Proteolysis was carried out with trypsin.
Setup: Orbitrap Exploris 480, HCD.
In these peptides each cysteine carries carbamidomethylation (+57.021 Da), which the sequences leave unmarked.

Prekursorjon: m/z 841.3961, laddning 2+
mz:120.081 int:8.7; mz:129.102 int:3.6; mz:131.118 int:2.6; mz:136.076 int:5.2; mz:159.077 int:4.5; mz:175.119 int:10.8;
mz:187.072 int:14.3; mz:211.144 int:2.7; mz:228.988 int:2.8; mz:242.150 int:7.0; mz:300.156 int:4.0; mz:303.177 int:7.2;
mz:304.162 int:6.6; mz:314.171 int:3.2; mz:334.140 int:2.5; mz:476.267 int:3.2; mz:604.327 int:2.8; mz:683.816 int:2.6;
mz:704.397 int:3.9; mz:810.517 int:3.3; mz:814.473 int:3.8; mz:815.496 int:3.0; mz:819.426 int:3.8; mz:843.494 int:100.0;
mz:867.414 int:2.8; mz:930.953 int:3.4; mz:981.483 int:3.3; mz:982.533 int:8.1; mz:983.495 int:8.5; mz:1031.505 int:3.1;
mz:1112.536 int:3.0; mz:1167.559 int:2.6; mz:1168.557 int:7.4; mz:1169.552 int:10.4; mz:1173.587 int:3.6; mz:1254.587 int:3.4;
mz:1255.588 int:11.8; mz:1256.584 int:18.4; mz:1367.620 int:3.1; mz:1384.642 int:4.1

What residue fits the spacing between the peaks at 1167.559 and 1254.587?
The spacing of 87.028 matches serine (S), whose residue mass is 87.032.

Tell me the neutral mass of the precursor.
Taking the proton mass 1.00728 off the m/z and then multiplying by 2 gives 1680.778 Da.

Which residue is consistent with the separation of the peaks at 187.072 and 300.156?
A difference of 113.084 is observed; it matches leucine or isoleucine (L/I), residue mass 113.084.

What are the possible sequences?
GELQSGQ(deam)YDVQGLMR (prob. 0.95)

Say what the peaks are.
immonium Y (136.076) | a2 (159.077) | y1 (175.119) | b2 (187.072) | b3 (300.156) | y4 (476.267) | y5 (604.327) | y8 (981.483) | y10 (1167.559) | y11 (1254.587)

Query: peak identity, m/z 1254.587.
It is y11 at m/z 1254.587: the last 11 residues (SGQYDVQGLMR), charge 1+.

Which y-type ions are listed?
y1, y4, y5, y8, y10 and y11.